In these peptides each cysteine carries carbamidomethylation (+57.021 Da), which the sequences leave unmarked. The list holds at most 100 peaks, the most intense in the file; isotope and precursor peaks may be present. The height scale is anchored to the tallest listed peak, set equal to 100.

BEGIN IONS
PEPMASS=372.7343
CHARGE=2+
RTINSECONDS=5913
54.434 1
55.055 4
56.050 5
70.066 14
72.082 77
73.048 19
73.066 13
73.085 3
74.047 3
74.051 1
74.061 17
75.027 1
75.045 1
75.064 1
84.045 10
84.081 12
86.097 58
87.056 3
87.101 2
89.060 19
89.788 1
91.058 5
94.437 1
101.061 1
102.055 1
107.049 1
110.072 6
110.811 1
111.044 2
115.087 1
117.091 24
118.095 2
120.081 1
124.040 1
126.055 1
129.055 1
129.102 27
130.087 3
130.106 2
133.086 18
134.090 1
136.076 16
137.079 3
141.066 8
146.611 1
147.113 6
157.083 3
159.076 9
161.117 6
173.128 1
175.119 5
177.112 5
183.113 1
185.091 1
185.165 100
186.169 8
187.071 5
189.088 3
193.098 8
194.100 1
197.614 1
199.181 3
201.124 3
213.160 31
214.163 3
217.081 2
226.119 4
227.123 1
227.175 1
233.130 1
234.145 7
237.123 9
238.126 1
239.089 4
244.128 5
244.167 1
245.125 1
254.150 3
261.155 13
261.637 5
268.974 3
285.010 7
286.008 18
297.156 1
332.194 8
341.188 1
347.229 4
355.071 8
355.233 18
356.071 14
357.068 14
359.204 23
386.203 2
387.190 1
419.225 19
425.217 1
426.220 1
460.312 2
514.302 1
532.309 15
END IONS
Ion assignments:
  147.113 y1
  261.155 y2
  332.194 y3
  419.225 y4
  532.309 y5
  213.160 b2
  129.102 y1-H2O
  130.087 y1-NH3
  244.128 y2-NH3
  514.302 y5-H2O
  185.165 a2
  141.066 SA-H2O internal
  159.076 SA internal
  173.128 LS-CO internal
  183.113 LS-H2O internal
  199.181 LL-CO internal
  201.124 LS internal
  227.175 LL internal
  386.203 LSAN internal
  72.082 imm V
  84.081 imm K-NH3
  86.097 imm L/I
  87.056 imm N
  73.085 imm V isotope
  87.101 imm L/I isotope
  130.106 y1-H2O isotope
  186.169 a2 isotope
  214.163 b2 isotope
Best hit: VLLSANK
Match confidence: high
Close rivals: n/a
PTMs: none
Elemental formula: C33H61N9O10
Theoretical neutral mass: 743.4541 Da
Explained intensity: 52%
Bond coverage: 5 of 6
Precursor neutral mass: 743.454 Da

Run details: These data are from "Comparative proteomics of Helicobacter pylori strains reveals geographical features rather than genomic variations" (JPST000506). Digestion of the proteins employed trypsin.